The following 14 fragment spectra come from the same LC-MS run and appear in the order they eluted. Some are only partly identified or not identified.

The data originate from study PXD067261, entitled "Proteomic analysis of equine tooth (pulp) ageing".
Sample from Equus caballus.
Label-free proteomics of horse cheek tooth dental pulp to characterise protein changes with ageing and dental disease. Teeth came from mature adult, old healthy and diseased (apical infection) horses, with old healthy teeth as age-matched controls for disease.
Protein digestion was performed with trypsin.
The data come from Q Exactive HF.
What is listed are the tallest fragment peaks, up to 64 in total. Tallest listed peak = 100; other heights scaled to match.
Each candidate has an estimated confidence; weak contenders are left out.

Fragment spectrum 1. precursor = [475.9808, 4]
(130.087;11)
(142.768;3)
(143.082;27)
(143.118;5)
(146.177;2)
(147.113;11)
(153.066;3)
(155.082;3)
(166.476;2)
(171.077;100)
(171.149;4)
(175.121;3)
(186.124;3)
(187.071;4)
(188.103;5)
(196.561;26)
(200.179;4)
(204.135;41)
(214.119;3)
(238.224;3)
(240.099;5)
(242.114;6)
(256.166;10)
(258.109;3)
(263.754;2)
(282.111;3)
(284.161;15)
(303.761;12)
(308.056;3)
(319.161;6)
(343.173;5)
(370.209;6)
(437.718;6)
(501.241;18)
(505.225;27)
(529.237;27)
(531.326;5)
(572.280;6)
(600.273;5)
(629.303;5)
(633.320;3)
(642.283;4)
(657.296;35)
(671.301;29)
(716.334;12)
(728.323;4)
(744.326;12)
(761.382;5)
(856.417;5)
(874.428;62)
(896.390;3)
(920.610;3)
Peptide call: GERGEAGSP(+15.99)GIP(+15.99)GAKGEDGK (favoured, 70%); or none of these (outside chance, 30%)
Neutral mass: 1899.894 Da
Peak labels: y1-NH3 (130.087), internal P(+15.99)G-CO (143.082), y1 (147.113), internal P(+15.99)G (171.077), y2-H2O (186.124), b2 (187.071), y2 (204.135), internal GEA-H2O (240.099), internal P(+15.99)GA (242.114), internal GEA (258.109), internal P(+15.99)GI (284.161), y3 (319.161), b3 (343.173), internal P(+15.99)GAK (370.209), y9++ (437.718), y16+++ (501.241), y5 (505.225), b5 (529.237), y18+++ (572.280), b6 (600.273), a7 (629.303), y6 (633.320), b7 (657.296), a8 (716.334), b8 (744.326), y8 (761.382), y9-H2O (856.417), y9 (874.428), b10-H2O (896.390)

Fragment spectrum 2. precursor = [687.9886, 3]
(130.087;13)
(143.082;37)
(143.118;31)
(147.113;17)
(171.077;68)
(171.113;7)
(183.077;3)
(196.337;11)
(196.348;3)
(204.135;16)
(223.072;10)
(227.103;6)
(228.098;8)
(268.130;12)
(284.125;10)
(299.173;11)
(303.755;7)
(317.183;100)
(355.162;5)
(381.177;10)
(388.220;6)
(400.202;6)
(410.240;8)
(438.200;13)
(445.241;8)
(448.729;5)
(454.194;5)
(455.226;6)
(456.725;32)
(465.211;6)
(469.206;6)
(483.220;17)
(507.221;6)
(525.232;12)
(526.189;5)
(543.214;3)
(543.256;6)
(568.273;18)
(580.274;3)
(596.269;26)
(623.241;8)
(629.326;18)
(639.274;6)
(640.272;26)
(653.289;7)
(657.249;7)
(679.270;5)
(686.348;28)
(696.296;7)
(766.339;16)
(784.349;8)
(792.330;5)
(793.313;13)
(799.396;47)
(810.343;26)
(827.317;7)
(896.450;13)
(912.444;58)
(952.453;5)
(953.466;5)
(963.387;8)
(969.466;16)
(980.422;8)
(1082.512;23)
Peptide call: GLP(+15.99)GPP(+15.99)GSNGNP(+15.99)GP(+15.99)P(+15.99)GPSGAP(+15.99)GK (uncertain, 60%); or none of these (uncertain, 40%)
Neutral mass: 2060.944 Da
Peak labels: y1-NH3 (130.087), internal P(+15.99)G-CO (143.082), a2 (143.118), y1 (147.113), internal P(+15.99)G (171.077), b2 (171.113), y2 (204.135), internal P(+15.99)P(+15.99) (227.103), internal NP(+15.99) (228.098), internal P(+15.99)GP (268.130), internal P(+15.99)GP(+15.99) (284.125), y3-H2O (299.173), y3 (317.183), internal PP(+15.99)GS (355.162), internal P(+15.99)GPP(+15.99) (381.177), y4 (388.220), y9++ (400.202), internal P(+15.99)GPP(+15.99)G (438.200), y5 (445.241), internal P(+15.99)GP(+15.99)P(+15.99)G (454.194), y10++ (456.725), internal PP(+15.99)GSN (469.206), internal P(+15.99)GPSGA (483.220), internal P(+15.99)GPP(+15.99)GS (525.232), internal P(+15.99)GSNGN (543.214), y7 (629.326), y8 (686.348), y9 (799.396), y10 (912.444), y11 (969.466), y12 (1082.512)

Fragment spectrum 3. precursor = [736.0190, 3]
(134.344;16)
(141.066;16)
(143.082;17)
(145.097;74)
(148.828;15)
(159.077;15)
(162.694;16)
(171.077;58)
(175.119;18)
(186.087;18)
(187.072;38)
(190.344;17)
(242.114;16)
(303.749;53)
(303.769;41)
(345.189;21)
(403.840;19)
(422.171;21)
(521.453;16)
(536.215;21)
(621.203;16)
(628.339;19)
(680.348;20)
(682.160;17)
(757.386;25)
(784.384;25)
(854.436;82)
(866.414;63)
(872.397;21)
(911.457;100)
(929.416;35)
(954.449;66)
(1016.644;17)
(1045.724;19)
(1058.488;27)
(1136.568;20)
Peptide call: RGPP(+15.99)GAQGEM(+15.99)GPQGPP(+15.99)GEP(+15.99)GLR (outside chance, 35%); or none of these (favoured, 65%)
Neutral mass: 2205.035 Da
Peak labels: y1 (175.119), internal P(+15.99)GA (242.114), b7 (680.348), y7 (757.386), y8 (854.436), b9 (866.414), y9 (911.457), y11 (1136.568)

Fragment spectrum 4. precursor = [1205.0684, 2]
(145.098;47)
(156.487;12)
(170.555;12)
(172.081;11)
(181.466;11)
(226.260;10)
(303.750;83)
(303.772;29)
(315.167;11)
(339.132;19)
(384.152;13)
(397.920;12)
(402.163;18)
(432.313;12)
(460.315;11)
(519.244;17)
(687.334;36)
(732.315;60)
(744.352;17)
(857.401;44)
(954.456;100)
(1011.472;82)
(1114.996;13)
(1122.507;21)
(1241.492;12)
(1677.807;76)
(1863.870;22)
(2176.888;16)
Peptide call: unknown
Neutral mass: 2408.122 Da

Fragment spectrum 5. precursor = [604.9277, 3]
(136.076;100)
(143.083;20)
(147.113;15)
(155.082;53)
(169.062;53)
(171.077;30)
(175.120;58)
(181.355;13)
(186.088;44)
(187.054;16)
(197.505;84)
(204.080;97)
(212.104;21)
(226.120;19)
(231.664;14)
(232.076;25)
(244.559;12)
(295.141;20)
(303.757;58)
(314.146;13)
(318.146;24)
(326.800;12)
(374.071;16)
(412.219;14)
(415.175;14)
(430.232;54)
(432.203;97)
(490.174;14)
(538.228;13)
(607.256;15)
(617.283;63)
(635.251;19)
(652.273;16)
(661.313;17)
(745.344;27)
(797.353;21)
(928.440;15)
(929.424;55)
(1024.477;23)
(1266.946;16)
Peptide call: C(+57.02)APGYYGNPSQGQPC(+57.02)R picked at isotope +1 (probable, 90%)
Elemental formula: C75H110N24O25S2; Organism: Equus caballus; Neutral mass: 1811.761 Da (M+1 peak)
Peak labels: Imm-Y (136.076), internal PG (155.082), y1 (175.120), internal QG (186.088), a2 (204.080), internal NP (212.104), internal QP (226.120), b2 (232.076), internal QGQ (314.146), internal PGY (318.146), y3-NH3 (415.175), y3 (432.203), internal PGYYG (538.228), y5 (617.283), internal PGYYGN (652.273), y6 (745.344), y8 (929.424)

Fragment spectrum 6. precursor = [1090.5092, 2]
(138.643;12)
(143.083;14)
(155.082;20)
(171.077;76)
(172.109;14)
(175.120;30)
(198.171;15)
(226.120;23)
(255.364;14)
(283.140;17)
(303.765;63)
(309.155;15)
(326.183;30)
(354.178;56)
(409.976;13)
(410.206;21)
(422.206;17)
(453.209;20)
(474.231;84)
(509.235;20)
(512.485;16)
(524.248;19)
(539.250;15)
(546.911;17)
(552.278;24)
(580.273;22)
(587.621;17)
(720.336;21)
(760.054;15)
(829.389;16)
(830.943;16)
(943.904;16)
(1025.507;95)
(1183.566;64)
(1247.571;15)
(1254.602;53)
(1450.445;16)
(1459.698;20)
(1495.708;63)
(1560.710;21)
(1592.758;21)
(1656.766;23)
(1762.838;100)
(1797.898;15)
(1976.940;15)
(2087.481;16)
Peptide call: GPAGAP(+15.99)GPP(+15.99)GAAGTP(+15.99)GLQGM(+15.99)P(+15.99)GER (outside chance, 35%); or none of these (favoured, 65%)
Neutral mass: 2179.004 Da
Peak labels: b2 (155.082), y1 (175.120), b3 (226.120), b4 (283.140), a5 (326.183), b5 (354.178), internal PAGAP(+15.99) (410.206), y4 (474.231), internal P(+15.99)GPP(+15.99)GA (509.235), b7 (524.248), y10-CH4SO (1025.507), y12-CH4SO (1183.566), y12 (1247.571), y16-CH4SO (1495.708), y17 (1656.766), y19-CH4SO (1762.838)

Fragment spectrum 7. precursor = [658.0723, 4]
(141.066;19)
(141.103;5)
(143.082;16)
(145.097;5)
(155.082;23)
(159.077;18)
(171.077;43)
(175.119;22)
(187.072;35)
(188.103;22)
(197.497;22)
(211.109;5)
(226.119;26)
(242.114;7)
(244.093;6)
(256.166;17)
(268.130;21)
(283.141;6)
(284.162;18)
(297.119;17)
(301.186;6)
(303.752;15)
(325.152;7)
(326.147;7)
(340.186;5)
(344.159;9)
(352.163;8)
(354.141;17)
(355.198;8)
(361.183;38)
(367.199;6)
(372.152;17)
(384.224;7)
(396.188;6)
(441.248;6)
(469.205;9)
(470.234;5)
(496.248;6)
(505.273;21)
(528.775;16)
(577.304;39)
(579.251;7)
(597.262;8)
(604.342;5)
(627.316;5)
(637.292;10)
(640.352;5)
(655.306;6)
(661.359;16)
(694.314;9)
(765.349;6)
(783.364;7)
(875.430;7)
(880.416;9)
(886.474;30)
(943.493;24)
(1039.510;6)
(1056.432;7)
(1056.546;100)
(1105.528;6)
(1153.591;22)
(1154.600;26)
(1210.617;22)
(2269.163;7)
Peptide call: no peptide assigned
Neutral mass: 2628.260 Da

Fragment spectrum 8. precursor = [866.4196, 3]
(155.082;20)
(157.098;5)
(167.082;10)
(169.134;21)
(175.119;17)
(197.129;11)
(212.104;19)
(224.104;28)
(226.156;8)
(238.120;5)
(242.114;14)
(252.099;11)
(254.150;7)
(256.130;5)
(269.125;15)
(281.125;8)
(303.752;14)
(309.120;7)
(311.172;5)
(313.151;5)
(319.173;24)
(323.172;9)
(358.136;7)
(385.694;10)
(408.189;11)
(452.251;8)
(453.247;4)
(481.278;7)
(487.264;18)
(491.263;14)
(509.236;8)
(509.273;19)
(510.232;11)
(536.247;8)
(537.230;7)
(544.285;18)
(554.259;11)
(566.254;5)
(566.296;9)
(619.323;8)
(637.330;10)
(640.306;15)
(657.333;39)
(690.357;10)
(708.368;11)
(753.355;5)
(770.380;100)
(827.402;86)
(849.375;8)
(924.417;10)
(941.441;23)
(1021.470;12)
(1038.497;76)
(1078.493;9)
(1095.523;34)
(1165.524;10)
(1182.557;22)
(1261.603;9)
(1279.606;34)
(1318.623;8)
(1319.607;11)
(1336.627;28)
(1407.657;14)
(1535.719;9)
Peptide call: GENGPVGPTGPVGAAGPSGPNGP(+15.99)P(+15.99)GPAGSR (probable, 90%)
Elemental formula: C108H169N35O40; Mass error: +4.0 ppm; Organism: Equus caballus; Neutral mass: 2596.237 Da
Peak labels: internal GP (155.082), internal VG (157.098), internal PV-CO (169.134), y1 (175.119), internal PV (197.129), internal PN (212.104), internal GPS-H2O (224.104), internal GPT-H2O (238.120), internal GPS (242.114), internal GPV (254.150), internal GPT (256.130), internal NGP (269.125), internal GPVG (311.172), internal GPTG (313.151), y3 (319.173), b4 (358.136), y8++ (385.694), internal PVGPT (452.251), internal PVGAAG (453.247), y5 (487.264), internal P(+15.99)P(+15.99)GPAG (509.236), internal PVGPTG (509.273), internal PSGPNG (510.232), b6-H2O (536.247), b6-NH3 (537.230), y6 (544.285), b6 (554.259), y14++ (640.306), y7 (657.333), y8-NH3 (753.355), y8 (770.380), y9 (827.402), b10-NH3 (849.375), y10-NH3 (924.417), y10 (941.441), y11-NH3 (1021.470), y11 (1038.497), y12-NH3 (1078.493), y12 (1095.523), y13-NH3 (1165.524), y13 (1182.557), y14 (1279.606), y15-NH3 (1319.607), y15 (1336.627), y16 (1407.657), y18 (1535.719)

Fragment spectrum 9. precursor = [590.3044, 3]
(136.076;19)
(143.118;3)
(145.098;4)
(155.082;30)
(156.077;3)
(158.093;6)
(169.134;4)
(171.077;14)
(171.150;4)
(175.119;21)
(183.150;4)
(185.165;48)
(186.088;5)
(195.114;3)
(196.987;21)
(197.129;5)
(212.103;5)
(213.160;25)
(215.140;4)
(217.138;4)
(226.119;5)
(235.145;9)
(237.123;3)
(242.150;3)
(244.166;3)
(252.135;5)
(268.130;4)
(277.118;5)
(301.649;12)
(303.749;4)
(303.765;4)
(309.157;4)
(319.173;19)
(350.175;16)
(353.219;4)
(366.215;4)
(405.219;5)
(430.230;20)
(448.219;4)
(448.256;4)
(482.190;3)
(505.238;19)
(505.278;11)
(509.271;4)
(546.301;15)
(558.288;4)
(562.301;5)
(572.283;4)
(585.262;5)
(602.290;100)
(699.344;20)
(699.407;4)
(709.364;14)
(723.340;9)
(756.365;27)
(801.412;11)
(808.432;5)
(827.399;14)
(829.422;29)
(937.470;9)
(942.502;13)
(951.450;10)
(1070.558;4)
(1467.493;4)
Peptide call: GPPGPVGPP(+15.99)GLAGPPGESGR (favoured, 70%); or none of these (outside chance, 30%)
Neutral mass: 1767.891 Da
Peak labels: b2 (155.082), y1-NH3 (158.093), internal PV-CO (169.134), internal P(+15.99)G (171.077), y1 (175.119), internal PP (195.114), internal PV (197.129), internal AGP (226.119), internal GLA (242.150), b3 (252.135), internal GPP(+15.99) (268.130), y6++ (301.649), b4 (309.157), y3 (319.173), y7++ (350.175), y4 (448.219), internal PPGPV (448.256), y5 (505.238), b6 (505.278), internal PP(+15.99)GLAG (509.271), b7 (562.301), y6-NH3 (585.262), y6 (602.290), y7 (699.344), y8 (756.365), y9 (827.399), b10 (829.422), b11 (942.502), b13 (1070.558)

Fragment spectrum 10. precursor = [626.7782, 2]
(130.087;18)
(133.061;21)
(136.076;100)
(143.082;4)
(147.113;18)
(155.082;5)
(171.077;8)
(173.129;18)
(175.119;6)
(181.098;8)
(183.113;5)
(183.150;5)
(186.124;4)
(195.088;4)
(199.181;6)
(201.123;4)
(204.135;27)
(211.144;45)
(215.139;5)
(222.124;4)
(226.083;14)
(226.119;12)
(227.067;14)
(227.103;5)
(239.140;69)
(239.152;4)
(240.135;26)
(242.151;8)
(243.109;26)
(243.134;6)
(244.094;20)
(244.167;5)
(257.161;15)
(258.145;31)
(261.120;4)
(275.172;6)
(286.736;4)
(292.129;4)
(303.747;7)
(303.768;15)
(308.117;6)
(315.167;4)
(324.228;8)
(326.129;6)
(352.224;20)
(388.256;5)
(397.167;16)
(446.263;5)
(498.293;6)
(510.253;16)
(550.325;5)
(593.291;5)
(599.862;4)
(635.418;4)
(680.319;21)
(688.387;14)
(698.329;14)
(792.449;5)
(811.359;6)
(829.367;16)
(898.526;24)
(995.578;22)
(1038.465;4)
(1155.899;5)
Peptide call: HGMALTSMYQN (secure, 99%)
Elemental formula: C52H81N15O17S2; Mass error: +3.4 ppm; Organism: Equus caballus; Neutral mass: 1251.542 Da; Peptide ends: one end was not made by the enzyme
Peak labels: y1 (133.061), Imm-Y (136.076), b2 (195.088), y2-H2O (243.109), y2-NH3 (244.094), y2 (261.120), b3-H2O (308.117), b3 (326.129), b4 (397.167), b5 (510.253), b6-H2O (593.291), b7-H2O (680.319), b7 (698.329), b8-H2O (811.359), b8 (829.367)

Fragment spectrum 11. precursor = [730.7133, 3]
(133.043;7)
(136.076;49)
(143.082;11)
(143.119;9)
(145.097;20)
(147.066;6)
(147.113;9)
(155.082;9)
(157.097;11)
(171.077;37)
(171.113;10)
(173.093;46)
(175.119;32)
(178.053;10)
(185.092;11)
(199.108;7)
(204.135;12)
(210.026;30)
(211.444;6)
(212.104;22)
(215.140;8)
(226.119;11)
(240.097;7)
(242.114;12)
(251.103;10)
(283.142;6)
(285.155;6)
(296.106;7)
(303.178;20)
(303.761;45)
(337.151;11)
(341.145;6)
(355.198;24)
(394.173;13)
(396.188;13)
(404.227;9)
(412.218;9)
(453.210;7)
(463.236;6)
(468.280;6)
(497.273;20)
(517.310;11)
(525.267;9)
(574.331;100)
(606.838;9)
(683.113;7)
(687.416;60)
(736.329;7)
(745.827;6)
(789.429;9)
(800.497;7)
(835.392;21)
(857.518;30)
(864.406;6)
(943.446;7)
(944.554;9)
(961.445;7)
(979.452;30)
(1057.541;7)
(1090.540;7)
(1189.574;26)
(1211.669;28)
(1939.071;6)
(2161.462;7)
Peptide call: GSP(+15.99)GP(+15.99)QGPP(+15.99)GVP(+15.99)GPSGLIGITGAR (outside chance, 20%); or GSP(+15.99)GPQGP(+15.99)P(+15.99)GVP(+15.99)GPSGLIGITGAR (outside chance, 15%); or none of these (favoured, 65%)
Neutral mass: 2189.118 Da
Peak labels under the best match: y1 (175.119), b3-H2O (240.097), internal GPS (242.114), internal QGP (283.142), y3 (303.178), internal PSGL (355.198), internal P(+15.99)QGP (396.188), y4 (404.227), internal PSGLI (468.280), y5 (517.310), internal P(+15.99)GPSGL (525.267), y6 (574.331), y7 (687.416), y17++ (789.429), y8 (800.497), y9 (857.518), y10 (944.554), b11-H2O (961.445), b11 (979.452), y13 (1211.669)

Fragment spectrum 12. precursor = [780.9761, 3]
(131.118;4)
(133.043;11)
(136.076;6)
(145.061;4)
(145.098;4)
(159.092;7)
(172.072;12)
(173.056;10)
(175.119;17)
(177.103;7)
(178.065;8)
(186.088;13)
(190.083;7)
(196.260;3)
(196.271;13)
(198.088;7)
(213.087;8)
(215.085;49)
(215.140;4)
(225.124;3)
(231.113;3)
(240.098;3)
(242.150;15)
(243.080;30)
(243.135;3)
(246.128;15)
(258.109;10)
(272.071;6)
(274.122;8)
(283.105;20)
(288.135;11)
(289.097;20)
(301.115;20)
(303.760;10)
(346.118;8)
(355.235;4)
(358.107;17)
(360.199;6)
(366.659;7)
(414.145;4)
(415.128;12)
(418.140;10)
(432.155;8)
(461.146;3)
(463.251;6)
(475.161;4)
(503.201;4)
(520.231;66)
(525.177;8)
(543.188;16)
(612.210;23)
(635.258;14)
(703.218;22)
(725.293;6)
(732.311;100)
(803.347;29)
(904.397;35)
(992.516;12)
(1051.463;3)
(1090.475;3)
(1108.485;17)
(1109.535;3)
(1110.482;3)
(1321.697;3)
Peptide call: C(+39.99)VDGQC(+57.02)IC(+57.02)QEGFTAPDC(+57.02)GQR (favoured, 75%); or none of these (outside chance, 25%)
Neutral mass: 2339.906 Da
Peak labels: Imm-C(cam) (133.043), internal DG-CO (145.061), internal DG (173.056), y1 (175.119), internal GQ (186.088), internal PD (213.087), a2 (215.085), internal QE-H2O (240.098), b2 (243.080), internal C(+57.02)I-CO (246.128), internal QE (258.109), internal C(+57.02)I (274.122), internal QC(+57.02) (289.097), internal DGQ (301.115), internal GQC(+57.02) (346.118), b3 (358.107), y3 (360.199), y6++ (366.659), b4 (415.128), internal C(+57.02)QE (418.140), internal DGQC(+57.02) (461.146), internal C(+57.02)QEG (475.161), y4-NH3 (503.201), y4 (520.231), b5-H2O (525.177), b5 (543.188), y5 (635.258), b6 (703.218), y6 (732.311), y7 (803.347), y8 (904.397), y9 (1051.463), y10-H2O (1090.475), y10 (1108.485)

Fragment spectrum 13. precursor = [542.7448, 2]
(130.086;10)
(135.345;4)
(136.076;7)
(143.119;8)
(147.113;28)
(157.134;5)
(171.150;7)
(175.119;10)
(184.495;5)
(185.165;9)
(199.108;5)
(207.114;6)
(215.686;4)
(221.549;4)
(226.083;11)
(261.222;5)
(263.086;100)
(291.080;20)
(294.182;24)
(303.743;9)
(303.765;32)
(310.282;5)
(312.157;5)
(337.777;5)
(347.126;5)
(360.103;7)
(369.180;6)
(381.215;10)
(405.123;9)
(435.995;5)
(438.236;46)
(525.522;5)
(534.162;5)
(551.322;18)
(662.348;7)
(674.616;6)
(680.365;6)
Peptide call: C(+39.99)FNEIGSFK (favoured, 75%); or none of these (outside chance, 25%)
Neutral mass: 1083.475 Da
Peak labels: y1-NH3 (130.086), y1 (147.113), a2 (263.086), b2 (291.080), y2 (294.182), y3 (381.215), b3 (405.123), y4 (438.236), b4 (534.162), y5 (551.322), y6-H2O (662.348), y6 (680.365)

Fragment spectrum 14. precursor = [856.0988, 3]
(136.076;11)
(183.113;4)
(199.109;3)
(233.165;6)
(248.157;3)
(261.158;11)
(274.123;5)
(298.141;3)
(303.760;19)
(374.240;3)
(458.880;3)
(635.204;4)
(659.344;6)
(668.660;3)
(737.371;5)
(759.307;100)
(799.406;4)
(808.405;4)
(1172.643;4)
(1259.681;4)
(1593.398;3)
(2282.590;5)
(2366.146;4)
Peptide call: LFAQLAGDDM(+15.99)EVSPTELMNILNK picked at isotope +1 (uncertain, 60%); or none of these (uncertain, 40%)
Neutral mass: 2565.275 Da (M+1 peak)
Peak labels: a2 (233.165), b2 (261.158), y3 (374.240), b8-NH3 (799.406), y10 (1172.643), y11 (1259.681)